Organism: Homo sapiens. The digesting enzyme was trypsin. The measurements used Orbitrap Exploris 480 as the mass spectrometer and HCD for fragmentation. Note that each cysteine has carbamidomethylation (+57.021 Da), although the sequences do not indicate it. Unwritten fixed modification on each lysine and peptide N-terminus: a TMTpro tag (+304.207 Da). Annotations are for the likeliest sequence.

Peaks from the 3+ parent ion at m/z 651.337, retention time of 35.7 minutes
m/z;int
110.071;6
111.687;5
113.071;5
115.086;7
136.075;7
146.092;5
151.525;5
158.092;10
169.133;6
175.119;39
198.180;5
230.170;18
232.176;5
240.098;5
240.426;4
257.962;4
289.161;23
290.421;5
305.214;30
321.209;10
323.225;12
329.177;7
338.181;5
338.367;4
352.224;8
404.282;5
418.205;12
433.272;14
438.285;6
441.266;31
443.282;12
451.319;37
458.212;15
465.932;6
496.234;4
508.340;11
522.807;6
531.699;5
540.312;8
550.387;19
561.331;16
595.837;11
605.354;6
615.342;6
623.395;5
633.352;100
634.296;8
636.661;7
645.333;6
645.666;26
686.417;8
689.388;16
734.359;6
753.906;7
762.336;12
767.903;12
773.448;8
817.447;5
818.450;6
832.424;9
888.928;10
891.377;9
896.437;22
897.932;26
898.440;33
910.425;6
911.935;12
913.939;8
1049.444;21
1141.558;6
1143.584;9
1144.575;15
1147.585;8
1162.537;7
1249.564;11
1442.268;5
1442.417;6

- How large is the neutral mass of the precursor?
  A neutral mass of 1950.989 Da follows from (m/z − 1.00728) × 3.

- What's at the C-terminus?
  Arginine, i.e. R.

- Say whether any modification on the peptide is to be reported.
  Yes, as follows: deamidation on Q3.

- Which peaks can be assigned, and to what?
  175.12: y1 +R; 289.16: y2 +N; 418.21: y3 +E; 762.34: y6 +NTE; 891.38: y7 +E; 1049.44: y9 +GT; 1162.54: y10 +I; 1249.56: y11 +S; 352.22: b3^2 +RLQ[Deamidated]; 595.84: b8^2; 767.90: b11^2 +NTE; 832.42: b12^2 +E; 158.09: y1-NH3; 686.42: b3-NH3; 773.45: b4-NH3; 522.81: b7-NH3^2; 645.33: parent-H2O^3; 645.67: parent-NH3^3; 305.21: tag ion

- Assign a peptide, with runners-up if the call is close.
  RLQ[Deamidated]SIGTENTEENR
Match probability: 90%
Competing matches: none

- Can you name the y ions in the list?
  y1, y2, y3, y6, y7, y9, y10 and y11.

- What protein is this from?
  Fructose-bisphosphate aldolase A (ALDOA, P04075), residues 43 to 56.

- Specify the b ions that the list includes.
  b3, b8, b11 and b12.